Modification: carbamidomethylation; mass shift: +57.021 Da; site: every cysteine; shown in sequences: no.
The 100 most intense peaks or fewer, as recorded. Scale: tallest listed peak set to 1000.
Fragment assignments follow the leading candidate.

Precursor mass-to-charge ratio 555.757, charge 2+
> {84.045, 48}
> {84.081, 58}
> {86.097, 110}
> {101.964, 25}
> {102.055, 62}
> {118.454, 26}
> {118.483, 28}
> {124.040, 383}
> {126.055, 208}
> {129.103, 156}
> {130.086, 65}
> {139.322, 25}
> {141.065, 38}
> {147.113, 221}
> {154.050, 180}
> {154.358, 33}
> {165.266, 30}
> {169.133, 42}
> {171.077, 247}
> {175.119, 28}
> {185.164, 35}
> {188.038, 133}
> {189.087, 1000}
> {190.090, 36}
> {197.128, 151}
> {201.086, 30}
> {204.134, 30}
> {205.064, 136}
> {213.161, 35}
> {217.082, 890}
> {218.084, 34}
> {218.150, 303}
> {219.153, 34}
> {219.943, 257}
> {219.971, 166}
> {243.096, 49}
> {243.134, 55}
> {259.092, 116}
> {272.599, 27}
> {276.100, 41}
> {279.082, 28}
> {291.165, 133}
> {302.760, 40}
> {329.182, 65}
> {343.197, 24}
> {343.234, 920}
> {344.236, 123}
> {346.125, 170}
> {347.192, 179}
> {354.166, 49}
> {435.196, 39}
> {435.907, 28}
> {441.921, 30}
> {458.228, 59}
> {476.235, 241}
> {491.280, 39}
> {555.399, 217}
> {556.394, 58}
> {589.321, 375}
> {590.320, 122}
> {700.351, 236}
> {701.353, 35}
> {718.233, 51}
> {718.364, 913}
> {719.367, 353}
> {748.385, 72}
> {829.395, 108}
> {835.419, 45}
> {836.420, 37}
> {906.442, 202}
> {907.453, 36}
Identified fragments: 147.113: y1 +K | 204.134: y2 +G | 291.165: y3 +S | 491.280: y5 +SI | 748.385: y8 +GAE | 835.419: y9 +S | 906.442: y10 +A | 205.064: b2 +GM[Oxidation] | 276.100: b3 +A | 129.103: y1-H2O | 130.086: y1-NH3 | 141.065: b2-CH4SO | 84.045: E-H2O immonium | 84.081: K-NH3 immonium | 86.097: L/I immonium | 102.055: E immonium | 836.420: y9 isotope | 907.453: y10 isotope
Best match: GM[Oxidation]ASGAESISGK (confidence 0.90)
Modified residues: oxidation on M2
Chemical formula: C43H75N13O19S
Bonds covered: 7 of 11
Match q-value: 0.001
Source protein: 2-methoxy-6-polyprenyl-1,4-benzoquinol methylase, mitochondrial (Coq5, Q9VYF8)
Location: 31-42
Residues the ladder does not order: G1-M2, G5-E7, S8-I9

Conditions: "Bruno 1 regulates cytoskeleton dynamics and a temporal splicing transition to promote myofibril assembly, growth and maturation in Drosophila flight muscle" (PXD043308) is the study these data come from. The sample is from Drosophila melanogaster. Recorded for this sample: material: flight muscle. The digest was prepared with trypsin. Mass spectrometer: Q Exactive HF. Fragmentation method: HCD.